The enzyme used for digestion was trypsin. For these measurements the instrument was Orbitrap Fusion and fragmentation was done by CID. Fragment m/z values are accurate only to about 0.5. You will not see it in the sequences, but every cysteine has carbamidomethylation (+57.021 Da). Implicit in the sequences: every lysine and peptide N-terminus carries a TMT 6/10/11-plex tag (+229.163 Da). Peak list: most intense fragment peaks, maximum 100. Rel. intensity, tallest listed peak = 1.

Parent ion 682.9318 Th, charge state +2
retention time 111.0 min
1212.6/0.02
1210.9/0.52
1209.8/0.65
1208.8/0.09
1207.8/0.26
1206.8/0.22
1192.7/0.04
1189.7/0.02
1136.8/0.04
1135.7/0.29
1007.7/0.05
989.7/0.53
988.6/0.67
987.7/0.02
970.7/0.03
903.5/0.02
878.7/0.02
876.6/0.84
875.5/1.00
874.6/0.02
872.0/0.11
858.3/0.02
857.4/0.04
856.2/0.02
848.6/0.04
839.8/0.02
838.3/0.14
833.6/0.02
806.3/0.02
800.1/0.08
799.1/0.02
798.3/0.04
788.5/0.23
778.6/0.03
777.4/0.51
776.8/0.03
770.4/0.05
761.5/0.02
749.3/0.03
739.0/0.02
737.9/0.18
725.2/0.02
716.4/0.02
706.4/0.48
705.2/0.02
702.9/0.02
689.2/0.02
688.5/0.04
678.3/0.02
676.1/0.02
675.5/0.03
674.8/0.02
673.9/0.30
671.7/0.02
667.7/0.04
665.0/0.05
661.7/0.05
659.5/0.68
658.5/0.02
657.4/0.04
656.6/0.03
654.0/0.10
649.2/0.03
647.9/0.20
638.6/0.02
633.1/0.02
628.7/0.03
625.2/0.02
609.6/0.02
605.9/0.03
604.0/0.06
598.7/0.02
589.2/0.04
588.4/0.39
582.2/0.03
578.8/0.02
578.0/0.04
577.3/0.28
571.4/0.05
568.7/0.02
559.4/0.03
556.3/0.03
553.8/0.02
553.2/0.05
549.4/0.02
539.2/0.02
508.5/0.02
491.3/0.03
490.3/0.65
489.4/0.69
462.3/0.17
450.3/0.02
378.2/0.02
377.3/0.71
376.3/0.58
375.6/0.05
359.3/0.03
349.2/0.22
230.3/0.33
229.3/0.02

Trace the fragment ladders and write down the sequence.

For the precursor at m/z 682.9318 in charge state 2+, the neutral mass is 1363.849 Da.

y series | from C-terminus | start H2O + H+ (19.018):
y1 376.3: +357.3 = K(+229.16)
y2 489.4: +113.1 = L/I
y3 588.4: +99.0 = V
y4 659.5: +71.1 = A
y5 788.5: +129.0 = E
y6 875.5: +87.0 = S
y7 988.6: +113.1 = L/I
Whole peptide (MH+) minus the last y ion: 376.3 = F with the terminal +229.16

From the N-terminus, the b series, with one proton (1.007) as its origin:
b1 377.3: +376.3 = F with the terminal +229.16
b3 577.3: +200.0 = possibly A + E, or L/I + S, or T + V
b4 706.4: +129.1 = E
b5 777.4: +71.0 = A
Step from the last b ion to MH+ less water: 569.4 = a stretch that the mass alone does not identify

Assigned peptide FISEAVLK, theoretical mass 1363.848 Da. The mass differences alone cannot distinguish L from I.

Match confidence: 99%
Peaks accounted for: y6 (875.5), b1 (377.3), y2 (489.4), y4 (659.5), y7 (988.6), y1 (376.3), b5 (777.4), b4 (706.4), y3 (588.4), precursor-H2O^2 (673.9), b3 (577.3), y5 (788.5), a1 (349.2), a2 (462.3), y3-NH3 (571.4), y3 isotope (589.2), b4-H2O (688.5), b5 isotope (778.6), y1-NH3 (359.3), y7-H2O (970.7), b3-H2O (559.4), a3 (549.4), b1 isotope (378.2)